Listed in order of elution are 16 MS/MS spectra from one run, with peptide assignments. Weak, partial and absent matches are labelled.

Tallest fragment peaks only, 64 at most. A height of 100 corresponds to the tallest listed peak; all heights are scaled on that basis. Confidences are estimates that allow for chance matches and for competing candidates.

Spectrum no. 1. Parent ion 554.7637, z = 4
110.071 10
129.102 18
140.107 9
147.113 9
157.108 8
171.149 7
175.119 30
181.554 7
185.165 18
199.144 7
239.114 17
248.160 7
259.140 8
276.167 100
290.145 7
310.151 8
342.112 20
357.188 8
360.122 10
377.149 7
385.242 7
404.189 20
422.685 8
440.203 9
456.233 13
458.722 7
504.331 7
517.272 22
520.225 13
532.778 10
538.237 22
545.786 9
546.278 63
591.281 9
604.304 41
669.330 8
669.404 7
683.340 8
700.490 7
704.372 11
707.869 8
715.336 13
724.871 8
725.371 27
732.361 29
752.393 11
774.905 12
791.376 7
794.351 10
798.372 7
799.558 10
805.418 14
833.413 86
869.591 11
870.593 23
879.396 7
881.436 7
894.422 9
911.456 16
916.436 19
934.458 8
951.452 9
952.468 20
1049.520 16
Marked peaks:
mz,ion
110.071,H immonium
129.102,y(1)-H2O
147.113,y(1)
458.722,y(10)^2
520.225,b(7)-H2O
538.237,b(7)
591.281,y(13)^2
683.340,y(14)^2
791.376,y(16)^2
916.436,y(10)
Call: GGHGAASPSEK(prop)GAHPSGGADDVAK (uncertain, 40%)

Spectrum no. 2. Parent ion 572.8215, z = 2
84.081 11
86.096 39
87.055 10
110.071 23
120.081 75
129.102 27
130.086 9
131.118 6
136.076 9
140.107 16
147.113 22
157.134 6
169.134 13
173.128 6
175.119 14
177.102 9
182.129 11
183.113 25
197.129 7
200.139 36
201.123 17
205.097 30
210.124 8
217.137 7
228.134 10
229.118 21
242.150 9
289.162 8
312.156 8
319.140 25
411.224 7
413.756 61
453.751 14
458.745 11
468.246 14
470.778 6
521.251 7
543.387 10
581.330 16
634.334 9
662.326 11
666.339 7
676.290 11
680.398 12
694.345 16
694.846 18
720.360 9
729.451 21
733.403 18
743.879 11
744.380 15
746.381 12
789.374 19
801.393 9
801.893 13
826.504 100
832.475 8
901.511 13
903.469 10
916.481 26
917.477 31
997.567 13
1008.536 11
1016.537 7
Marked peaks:
mz,ion
84.081,K-NH3 immonium
86.096,L/I immonium
87.055,N immonium
120.081,F immonium
129.102,y(1)-H2O
130.086,y(1)-NH3
147.113,y(1)
177.102,a(2)
205.097,b(2)
319.140,b(3)
413.756,y(7)^2
468.246,internal PGEK(prop)
470.778,y(8)^2
543.387,y(4)
581.330,internal PGEK(prop)L
680.398,internal PGEK(prop)LV
729.451,y(6)
826.504,y(7)
997.567,y(9)
Call: FGNPGEK(prop)LVK (probable, 90%)
Formula: C53H85N13O15; Intensity explained: 47%; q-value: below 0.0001; Order not shown by the fragments: G5-E6, K7-V9

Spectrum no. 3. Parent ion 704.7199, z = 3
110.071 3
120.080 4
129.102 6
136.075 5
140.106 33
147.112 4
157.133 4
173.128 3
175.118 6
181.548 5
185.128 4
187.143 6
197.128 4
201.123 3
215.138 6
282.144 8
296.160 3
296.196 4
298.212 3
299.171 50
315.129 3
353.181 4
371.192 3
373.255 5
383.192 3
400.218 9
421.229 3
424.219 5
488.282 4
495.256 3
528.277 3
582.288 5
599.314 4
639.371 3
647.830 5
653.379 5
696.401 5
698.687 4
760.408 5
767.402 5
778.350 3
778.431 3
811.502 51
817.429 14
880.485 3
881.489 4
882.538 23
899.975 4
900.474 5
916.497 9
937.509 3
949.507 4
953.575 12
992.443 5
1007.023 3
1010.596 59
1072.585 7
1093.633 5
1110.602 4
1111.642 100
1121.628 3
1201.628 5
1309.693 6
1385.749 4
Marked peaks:
mz,ion
110.071,H immonium
129.102,y(1)-H2O
147.112,y(1)
187.143,a(2)
197.128,b(2)-H2O
215.138,b(2)
296.196,b(3)-H2O
421.229,y(3)
760.408,y(6)
778.431,y(14)^2
817.429,y(7)
899.975,y(16)^2
900.474,y(16)^2 13C
916.497,y(8)
949.507,y(17)^2
1072.585,y(10)
1201.628,y(11)
1385.749,y(12)
Call: LTVNEAVK(prop)EGVVGPELHHK (probable, 90%)
Formula: C94H154N26O29; Intensity explained: 16%; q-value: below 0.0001; Order not shown by the fragments: L1-T2, N4-E5, A6-V7, G10-V11, P14-L16

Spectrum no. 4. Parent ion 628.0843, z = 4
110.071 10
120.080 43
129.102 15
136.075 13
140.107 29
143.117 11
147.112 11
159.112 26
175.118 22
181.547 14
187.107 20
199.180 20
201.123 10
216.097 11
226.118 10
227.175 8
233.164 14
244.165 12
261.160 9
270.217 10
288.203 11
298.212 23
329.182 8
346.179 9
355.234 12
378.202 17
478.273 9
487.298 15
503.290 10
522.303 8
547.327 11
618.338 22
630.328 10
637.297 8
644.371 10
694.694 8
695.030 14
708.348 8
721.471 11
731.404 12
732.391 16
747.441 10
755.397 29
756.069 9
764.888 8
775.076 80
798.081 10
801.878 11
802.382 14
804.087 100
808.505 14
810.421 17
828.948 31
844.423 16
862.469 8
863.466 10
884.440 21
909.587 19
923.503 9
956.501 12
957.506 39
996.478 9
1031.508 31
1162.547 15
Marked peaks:
mz,ion
110.071,H immonium
120.080,F immonium
159.112,a(2)
175.118,y(1)
187.107,b(2)
199.180,internal LI-CO
216.097,internal SQ
226.118,b(3)-H2O
227.175,internal LI
298.212,internal ALI
329.182,internal SGAL
355.234,internal GALI
378.202,y(5)^2
487.298,y(3)
618.338,y(4)
637.297,y(9)-NH3^2
694.694,y(16)^3
695.030,y(16)^3 13C
731.404,b(14)-NH3^2
732.391,y(17)^3
755.397,y(5)
756.069,y(18)^3
775.076,y(19)^3
801.878,y(12)^2
802.382,y(12)^2 13C
804.087,y(20)^3
884.440,y(6)
1031.508,y(7)
1162.547,y(8)
Call: VSGALIRPLPSQQMFEHMQK(prop)R (probable, 85%)
Formula: C110H181N33O30S2; Intensity explained: 58%; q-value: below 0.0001; Order not shown by the fragments: I6-L9, P10-Q13, Q19-K20

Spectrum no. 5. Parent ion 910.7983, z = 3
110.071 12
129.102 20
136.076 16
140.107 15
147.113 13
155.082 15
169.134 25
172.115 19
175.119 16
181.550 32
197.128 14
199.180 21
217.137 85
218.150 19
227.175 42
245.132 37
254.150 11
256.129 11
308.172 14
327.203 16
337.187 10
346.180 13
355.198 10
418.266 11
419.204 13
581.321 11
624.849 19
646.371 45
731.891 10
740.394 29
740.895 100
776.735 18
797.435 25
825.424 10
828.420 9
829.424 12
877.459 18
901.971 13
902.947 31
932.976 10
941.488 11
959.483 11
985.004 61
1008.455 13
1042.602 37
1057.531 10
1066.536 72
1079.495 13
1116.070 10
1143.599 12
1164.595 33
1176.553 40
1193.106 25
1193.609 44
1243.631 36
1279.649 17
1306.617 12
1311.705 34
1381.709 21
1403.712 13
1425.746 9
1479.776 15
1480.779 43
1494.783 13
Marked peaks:
mz,ion
110.071,H immonium
129.102,y(1)-H2O
136.076,Y immonium
147.113,y(1)
217.137,a(2)
218.150,y(2)
245.132,b(2)
254.150,internal GPV
256.129,internal TGP
346.180,b(3)
355.198,internal TGPV
418.266,y(4)
825.424,y(14)-NH3^2
829.424,y(22)^3
877.459,y(15)^2
932.976,y(16)-NH3^2
941.488,y(16)^2
959.483,y(8)
985.004,y(17)^2
1057.531,y(18)-H2O^2
1066.536,y(18)^2
1116.070,y(19)^2
1143.599,y(9)
1164.595,y(20)^2
1193.106,y(21)^2
1193.609,y(21)^2 13C
1243.631,y(22)^2
1381.709,y(11)
1494.783,y(12)
Call: MLTGPVYSQSTALTHK(prop)QSYYSIAK (probable, 85%)
Formula: C123H192N30O38S; Intensity explained: 45%; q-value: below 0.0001; Order not shown by the fragments: M1-L2, S10-A12, T14-H15, Q17-Y20, S21-I22

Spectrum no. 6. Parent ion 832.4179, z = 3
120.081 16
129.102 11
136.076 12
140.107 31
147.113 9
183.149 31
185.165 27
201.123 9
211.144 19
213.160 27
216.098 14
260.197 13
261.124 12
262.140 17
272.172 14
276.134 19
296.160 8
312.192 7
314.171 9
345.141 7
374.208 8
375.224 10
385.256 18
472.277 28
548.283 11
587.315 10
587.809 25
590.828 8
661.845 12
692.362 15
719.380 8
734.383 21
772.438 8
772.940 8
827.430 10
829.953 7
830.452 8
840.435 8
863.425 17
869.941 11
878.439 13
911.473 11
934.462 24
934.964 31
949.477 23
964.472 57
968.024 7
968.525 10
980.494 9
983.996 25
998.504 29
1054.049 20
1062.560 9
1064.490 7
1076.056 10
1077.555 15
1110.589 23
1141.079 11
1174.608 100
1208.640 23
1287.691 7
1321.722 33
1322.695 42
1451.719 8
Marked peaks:
mz,ion
120.081,F immonium
129.102,y(1)-H2O
136.076,Y immonium
147.113,y(1)
216.098,b(2)
262.140,y(2)
345.141,b(3)
375.224,y(3)
869.941,y(14)^2
878.439,b(14)-NH3^2
934.462,y(15)^2
934.964,y(15)^2 13C
983.996,y(16)^2
1076.056,y(17)^2
Call: TNEK(prop)VELQELNDRFANYIDK (uncertain, 40%)

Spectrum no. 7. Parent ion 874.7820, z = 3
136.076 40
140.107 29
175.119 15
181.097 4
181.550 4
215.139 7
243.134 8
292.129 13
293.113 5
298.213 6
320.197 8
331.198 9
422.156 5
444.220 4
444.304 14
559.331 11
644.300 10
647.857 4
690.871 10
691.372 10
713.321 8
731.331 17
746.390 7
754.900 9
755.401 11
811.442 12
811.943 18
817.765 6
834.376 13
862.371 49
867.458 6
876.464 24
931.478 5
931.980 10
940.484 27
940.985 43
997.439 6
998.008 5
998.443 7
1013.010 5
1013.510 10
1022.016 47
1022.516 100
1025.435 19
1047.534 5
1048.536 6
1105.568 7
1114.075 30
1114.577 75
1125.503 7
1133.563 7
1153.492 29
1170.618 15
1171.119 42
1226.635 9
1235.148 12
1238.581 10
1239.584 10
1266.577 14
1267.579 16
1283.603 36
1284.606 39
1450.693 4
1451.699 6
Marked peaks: no assignments
Call: no reliable match

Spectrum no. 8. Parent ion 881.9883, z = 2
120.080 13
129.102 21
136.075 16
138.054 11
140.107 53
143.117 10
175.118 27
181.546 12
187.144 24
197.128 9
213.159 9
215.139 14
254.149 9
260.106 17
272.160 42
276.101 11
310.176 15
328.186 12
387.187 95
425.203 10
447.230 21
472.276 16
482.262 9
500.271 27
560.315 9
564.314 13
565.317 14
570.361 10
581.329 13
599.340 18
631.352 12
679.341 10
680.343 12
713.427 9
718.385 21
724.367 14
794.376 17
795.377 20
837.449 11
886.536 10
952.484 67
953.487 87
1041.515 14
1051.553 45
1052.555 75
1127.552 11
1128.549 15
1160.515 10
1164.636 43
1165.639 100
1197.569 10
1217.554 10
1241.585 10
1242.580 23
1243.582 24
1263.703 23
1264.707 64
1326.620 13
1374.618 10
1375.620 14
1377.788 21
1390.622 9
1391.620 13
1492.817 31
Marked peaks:
mz,ion
136.075,Y immonium
175.118,y(1)
254.149,b(2)-H2O
272.160,b(2)
328.186,internal DIV
387.187,b(3)
447.230,y(4)
472.276,a(4)
482.262,b(4)-H2O
500.271,b(4)
560.315,y(5)
581.329,b(5)-H2O
599.340,b(5)
631.352,y(6)
718.385,y(7)
952.484,y(9)
1051.553,y(10)
1164.636,y(11)
1263.703,y(12)
Call: SK(prop)DIVLVAYSALGSQR (probable, 90%)
Formula: C78H131N21O25; Intensity explained: 36%; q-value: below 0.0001; Order not shown by the fragments: S1-K2, A8-Y9, G13-Q15

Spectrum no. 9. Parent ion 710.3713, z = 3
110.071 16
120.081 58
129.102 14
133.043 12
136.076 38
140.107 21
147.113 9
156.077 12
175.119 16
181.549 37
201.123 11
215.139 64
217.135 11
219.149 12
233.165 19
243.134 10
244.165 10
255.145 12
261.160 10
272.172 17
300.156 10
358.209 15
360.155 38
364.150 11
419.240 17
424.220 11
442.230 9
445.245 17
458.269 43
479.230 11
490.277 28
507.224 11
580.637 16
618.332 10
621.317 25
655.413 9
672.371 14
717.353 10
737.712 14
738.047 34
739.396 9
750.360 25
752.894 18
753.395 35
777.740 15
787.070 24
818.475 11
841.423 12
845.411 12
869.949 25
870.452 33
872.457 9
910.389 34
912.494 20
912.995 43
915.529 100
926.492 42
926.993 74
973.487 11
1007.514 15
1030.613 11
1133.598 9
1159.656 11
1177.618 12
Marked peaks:
mz,ion
120.081,F immonium
129.102,y(1)-H2O
136.076,Y immonium
147.113,y(1)
201.123,b(2)
244.165,y(2)
358.209,y(3)
364.150,internal FES
442.230,b(5)-H2O
445.245,internal PYK(prop)
458.269,y(7)^2
655.413,y(5)
672.371,internal PYK(prop)LN
818.475,y(6)
869.949,y(14)-H2O^2
870.452,y(14)-H2O^2 13C
915.529,y(7)
1133.598,y(9)
Call: ISATSIFFESMPYK(prop)LNPK (uncertain, 40%)

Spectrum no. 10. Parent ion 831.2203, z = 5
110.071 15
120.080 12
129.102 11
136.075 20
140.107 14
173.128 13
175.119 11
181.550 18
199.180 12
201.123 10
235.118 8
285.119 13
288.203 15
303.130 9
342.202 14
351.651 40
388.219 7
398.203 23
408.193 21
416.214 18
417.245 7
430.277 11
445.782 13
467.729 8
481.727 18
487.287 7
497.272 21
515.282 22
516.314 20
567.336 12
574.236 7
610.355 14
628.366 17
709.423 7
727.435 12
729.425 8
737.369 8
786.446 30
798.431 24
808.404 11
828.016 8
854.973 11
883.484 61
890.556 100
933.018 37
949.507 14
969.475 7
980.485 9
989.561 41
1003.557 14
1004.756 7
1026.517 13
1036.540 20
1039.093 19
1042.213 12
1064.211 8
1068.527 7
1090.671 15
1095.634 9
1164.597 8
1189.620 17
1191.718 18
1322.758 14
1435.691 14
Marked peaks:
mz,ion
110.071,H immonium
120.080,F immonium
136.075,Y immonium
175.119,y(1)
235.118,b(2)
288.203,y(2)
342.202,internal VEL
351.651,b(6)^2
408.193,b(7)^2
417.245,y(3)
481.727,b(8)^2
516.314,y(4)
574.236,b(5)
729.425,y(6)
786.446,y(7)
949.507,y(8)
1036.540,y(9)
1164.597,y(10)
Call: HPDSHQLFIGNLPHEVDKSELK(prop)DFFQSYGNVVELR via the M+1 peak (outside chance, 25%); alternatively HPDSHQLFIGNLPHEVDK(prop)SELKDFFQSYGNVVELR via the M+1 peak (outside chance, 15%)
Positional isomers that this scan does not fully resolve.

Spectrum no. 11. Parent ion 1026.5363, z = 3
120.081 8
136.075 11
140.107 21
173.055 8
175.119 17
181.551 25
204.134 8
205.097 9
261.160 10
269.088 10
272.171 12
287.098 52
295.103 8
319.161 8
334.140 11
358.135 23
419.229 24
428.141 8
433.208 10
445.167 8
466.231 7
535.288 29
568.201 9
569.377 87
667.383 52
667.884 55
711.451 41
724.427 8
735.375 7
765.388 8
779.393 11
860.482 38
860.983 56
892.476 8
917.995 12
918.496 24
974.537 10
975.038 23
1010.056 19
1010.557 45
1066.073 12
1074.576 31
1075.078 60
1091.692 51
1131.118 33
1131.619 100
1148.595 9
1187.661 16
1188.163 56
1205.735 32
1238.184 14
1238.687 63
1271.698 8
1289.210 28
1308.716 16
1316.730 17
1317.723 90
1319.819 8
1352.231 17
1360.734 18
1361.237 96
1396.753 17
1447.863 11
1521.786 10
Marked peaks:
mz,ion
173.055,b(2)
175.119,y(1)
269.088,b(3)-H2O
287.098,b(3)
358.135,b(4)
428.141,b(5)-NH3
445.167,b(5)
569.377,y(4)
667.383,y(11)^2
667.884,y(11)^2 13C
860.482,y(14)^2
860.983,y(14)^2 13C
917.995,y(15)^2
918.496,y(15)^2 13C
974.537,y(16)^2
975.038,y(16)^2 13C
1010.056,y(17)^2
1010.557,y(17)^2 13C
1066.073,y(18)-NH3^2
1074.576,y(18)^2
1075.078,y(18)^2 13C
1131.118,y(19)^2
1187.661,y(20)^2
1238.184,y(21)^2
1308.716,y(23)-NH3^2
1316.730,y(11)-NH3
1352.231,y(24)-NH3^2
1360.734,y(24)^2
Call: DGNASGTTLLEALDC(cam)ILPPTRPTDK(prop)PLR (probable, 85%)
Formula: C132H221N37O45S; Intensity explained: 47%; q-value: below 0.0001; Order not shown by the fragments: D1-G2, G6-T7, C15-L17, P18-D24, K25-L27

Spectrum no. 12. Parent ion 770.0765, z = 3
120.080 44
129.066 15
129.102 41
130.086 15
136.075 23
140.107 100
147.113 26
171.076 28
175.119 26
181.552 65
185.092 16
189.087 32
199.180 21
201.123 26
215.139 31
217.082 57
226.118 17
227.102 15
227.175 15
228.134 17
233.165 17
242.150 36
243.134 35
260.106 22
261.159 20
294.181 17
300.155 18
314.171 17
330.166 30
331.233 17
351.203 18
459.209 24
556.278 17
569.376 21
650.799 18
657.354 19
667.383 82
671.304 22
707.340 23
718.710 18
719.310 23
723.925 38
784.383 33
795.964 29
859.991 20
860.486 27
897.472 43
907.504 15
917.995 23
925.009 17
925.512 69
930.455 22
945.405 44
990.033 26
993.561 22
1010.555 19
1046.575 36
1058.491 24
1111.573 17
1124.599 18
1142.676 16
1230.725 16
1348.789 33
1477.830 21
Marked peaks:
mz,ion
129.102,y(1)-H2O
130.086,y(1)-NH3
136.075,Y immonium
147.113,y(1)
189.087,a(2)
217.082,b(2)
300.155,internal IEG
314.171,internal ELA
330.166,b(3)
459.209,b(4)
795.964,y(13)^2
859.991,y(14)^2
860.486,y(14)^2 13C
925.512,y(15)^2
990.033,y(16)^2
993.561,y(8)
1046.575,y(17)^2
1348.789,y(11)
1477.830,y(12)
Call: TDLEMQIEGLK(cam)EELAYLKK (favoured, 70%)

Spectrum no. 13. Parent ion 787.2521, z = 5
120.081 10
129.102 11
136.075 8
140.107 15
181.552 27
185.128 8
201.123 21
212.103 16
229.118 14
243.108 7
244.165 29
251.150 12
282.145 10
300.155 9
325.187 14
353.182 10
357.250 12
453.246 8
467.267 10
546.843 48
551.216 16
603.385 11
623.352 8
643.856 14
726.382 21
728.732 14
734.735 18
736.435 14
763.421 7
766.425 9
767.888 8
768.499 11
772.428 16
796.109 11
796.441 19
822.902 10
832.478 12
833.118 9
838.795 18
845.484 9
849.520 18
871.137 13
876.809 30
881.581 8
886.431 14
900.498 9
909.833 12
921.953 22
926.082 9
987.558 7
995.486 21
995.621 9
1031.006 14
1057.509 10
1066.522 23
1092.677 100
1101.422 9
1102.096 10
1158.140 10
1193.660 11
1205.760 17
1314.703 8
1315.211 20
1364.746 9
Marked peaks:
mz,ion
129.102,y(1)-H2O
185.128,internal LA
201.123,internal VT
212.103,internal PN
243.108,internal QGG
244.165,y(2)
251.150,b(2)
325.187,internal LPN
357.250,y(3)
453.246,internal PNIQ
467.267,b(8)^2
546.843,y(10)^2
603.385,y(11)^2
623.352,internal PNIQAV
734.735,b(20)^3
768.499,y(7)
772.428,b(21)^3
796.109,b(22)^3
796.441,b(22)^3 13C
838.795,b(23)^3
876.809,b(25)^3
881.581,y(8)
909.833,b(26)^3
995.621,y(9)
1092.677,y(10)
1158.140,b(21)^2
1193.660,b(22)^2
1205.760,y(11)
1314.703,b(25)^2
1315.211,b(25)^2 13C
Call: HLQLAVRN(deam)DEELNKLLGGVTIAQGGVLPNIQAVLLPK (outside chance, 30%); alternatively HLQLAVRNDEELN(deam)KLLGGVTIAQGGVLPNIQAVLLPK (outside chance, 10%)
Positional isomers that this scan does not fully resolve.

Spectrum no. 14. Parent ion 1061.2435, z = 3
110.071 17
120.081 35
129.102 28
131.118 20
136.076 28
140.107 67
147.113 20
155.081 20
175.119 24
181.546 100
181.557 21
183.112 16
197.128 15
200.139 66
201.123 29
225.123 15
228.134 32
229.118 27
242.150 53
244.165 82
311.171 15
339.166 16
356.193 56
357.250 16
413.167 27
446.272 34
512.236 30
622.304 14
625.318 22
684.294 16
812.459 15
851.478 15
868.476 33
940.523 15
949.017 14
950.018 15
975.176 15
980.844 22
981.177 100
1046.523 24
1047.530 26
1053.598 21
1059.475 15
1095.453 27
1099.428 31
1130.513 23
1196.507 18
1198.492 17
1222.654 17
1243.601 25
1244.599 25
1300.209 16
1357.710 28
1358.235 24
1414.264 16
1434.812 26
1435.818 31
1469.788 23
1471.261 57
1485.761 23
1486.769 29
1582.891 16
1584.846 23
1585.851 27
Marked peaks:
mz,ion
110.071,H immonium
120.081,F immonium
129.102,y(1)-H2O
136.076,Y immonium
147.113,y(1)
200.139,a(2)
228.134,b(2)
244.165,y(2)
339.166,b(3)-NH3
356.193,b(3)
357.250,y(3)
413.167,internal PGEE
512.236,internal PGEEV
625.318,internal PGEEVI
868.476,y(8)
1434.812,y(13)
1435.818,y(13) 13C
1469.788,b(25)^2
Call: NLQLDYVDLYLIHFPVSVK(prop)PGEEVIPK (outside chance, 30%)

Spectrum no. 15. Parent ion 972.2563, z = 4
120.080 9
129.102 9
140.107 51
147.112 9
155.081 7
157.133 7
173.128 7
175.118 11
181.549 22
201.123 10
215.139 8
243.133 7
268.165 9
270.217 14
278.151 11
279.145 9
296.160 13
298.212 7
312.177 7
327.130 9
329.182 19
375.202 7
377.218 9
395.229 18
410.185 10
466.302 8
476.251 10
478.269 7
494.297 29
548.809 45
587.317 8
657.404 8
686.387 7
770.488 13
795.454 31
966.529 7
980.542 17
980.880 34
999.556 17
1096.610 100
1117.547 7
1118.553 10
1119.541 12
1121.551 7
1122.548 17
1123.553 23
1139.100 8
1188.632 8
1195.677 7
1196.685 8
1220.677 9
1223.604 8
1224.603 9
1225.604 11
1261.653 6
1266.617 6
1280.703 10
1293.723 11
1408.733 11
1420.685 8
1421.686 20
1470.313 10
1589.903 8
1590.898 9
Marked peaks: no assignments
Call: no confident match

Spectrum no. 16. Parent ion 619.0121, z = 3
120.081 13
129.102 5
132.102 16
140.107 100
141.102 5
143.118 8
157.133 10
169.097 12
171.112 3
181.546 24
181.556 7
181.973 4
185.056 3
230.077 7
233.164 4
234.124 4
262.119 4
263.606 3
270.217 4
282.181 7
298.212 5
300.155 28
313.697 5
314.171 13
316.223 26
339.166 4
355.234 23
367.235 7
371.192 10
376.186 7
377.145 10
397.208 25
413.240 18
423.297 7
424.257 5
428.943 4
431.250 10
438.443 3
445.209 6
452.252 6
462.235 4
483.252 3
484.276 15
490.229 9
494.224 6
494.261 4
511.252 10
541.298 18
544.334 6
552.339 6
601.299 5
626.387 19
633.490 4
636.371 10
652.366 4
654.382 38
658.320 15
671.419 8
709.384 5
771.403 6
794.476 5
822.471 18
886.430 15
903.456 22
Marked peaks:
mz,ion
120.081,F immonium
132.102,y(1)
143.118,a(2)
171.112,b(2)
282.181,internal IPA
298.212,y(2)-H2O
300.155,internal EGI
316.223,y(2)
355.234,b(3)
371.192,internal K(prop)EG
376.186,internal FLD
377.145,internal DNF
397.208,internal EGIP
413.240,y(3)-H2O
431.250,y(3)
484.276,b(4)
490.229,internal LDNF
511.252,internal PALDN
541.298,b(5)
544.334,y(4)
626.387,a(6)
636.371,b(6)-H2O
654.382,b(6)
658.320,internal PALDNF
794.476,a(8)
822.471,b(8)
Call: GLK(prop)EGIPALDNFLDK(prop)L (probable, 90%)
Formula: C86H139N19O26; Intensity explained: 52%; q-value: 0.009; Order not shown by the fragments: G1-L2, P7-A8, L9-F12

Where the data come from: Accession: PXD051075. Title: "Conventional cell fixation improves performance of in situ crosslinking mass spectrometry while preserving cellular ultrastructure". The study's record names Escherichia coli and Homo sapiens. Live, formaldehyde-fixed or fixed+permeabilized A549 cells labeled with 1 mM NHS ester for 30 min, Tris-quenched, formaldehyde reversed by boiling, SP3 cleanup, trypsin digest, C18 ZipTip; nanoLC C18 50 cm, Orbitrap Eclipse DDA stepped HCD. Sample conditions: strain: A549; material: cells; treatment: 4% formaldehyde fixation; dose: 1 mM labeling reagent; time: 30 min labeling; medium: Ham's F-12K with 10% FBS. Cleavage enzyme: trypsin. Acquisition: HCD on Orbitrap Eclipse.